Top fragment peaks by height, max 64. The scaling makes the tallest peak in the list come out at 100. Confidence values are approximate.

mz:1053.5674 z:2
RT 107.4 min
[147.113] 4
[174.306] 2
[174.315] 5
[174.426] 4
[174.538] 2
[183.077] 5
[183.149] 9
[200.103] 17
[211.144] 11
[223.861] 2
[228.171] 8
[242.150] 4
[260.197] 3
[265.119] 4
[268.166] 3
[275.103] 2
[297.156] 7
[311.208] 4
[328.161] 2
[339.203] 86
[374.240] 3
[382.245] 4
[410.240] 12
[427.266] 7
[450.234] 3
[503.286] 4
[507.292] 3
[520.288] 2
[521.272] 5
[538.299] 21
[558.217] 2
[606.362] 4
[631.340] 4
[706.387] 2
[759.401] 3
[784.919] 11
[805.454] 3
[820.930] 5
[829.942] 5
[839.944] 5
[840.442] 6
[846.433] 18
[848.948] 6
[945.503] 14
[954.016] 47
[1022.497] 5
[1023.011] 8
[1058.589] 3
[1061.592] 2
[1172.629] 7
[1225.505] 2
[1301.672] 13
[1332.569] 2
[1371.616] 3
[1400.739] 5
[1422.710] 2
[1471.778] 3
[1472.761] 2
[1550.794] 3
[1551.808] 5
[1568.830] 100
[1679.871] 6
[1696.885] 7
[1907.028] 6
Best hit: AQPLQPAVENLVSQQENIK, probability 99%
PTMs: none
Molecular formula: C91H152N26O31
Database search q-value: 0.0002
Protein: GH12023p (Dmel\CG10286, Q9VI15)
Precursor neutral mass: 2105.120 Da
Ions assigned: y1 147.113 | b2-NH3 183.077 | internal PL-CO 183.149 | b2 200.103 | internal PL 211.144 | internal LQ 242.150 | y2 260.197 | internal PAV 268.166 | b3 297.156 | internal QPL 339.203 | y3 374.240 | a4 382.245 | b4 410.240 | y4 503.286 | internal PLQPA 507.292 | b5-H2O 520.288 | b5-NH3 521.272 | b5 538.299 | internal PLQPAV 606.362 | y5 631.340 | b7 706.387 | y6 759.401 | y14++ 784.919 | b8 805.454 | y15-H2O++ 839.944 | y15-NH3++ 840.442 | y7 846.433 | y15++ 848.948 | y8 945.503 | y17++ 954.016 | y9 1058.589 | y10 1172.629 | y11 1301.672 | y12 1400.739 | y13 1471.778 | y14-NH3 1551.808 | y14 1568.830 | y15-NH3 1679.871 | y15 1696.885 | y17 1907.028

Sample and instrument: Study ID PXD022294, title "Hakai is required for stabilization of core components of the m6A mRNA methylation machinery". The material is from Drosophila melanogaster. S2R+ cells depleted by dsRNA over 6 days, MG132 for 6 h before RIPA lysis; SILAC heavy/light lysates mixed 1:1, in-gel trypsin digestion, C18 StageTips; LC-MS/MS on Q Exactive Plus, MaxQuant quantification. The sample: strain: S2R+; material: cells; silac mix: Hakai knockdown (heavy) vs lacZ control knockdown (light), forward. Proteins were digested with trypsin. Precursors were fragmented using HCD; instrument: Q Exactive Plus.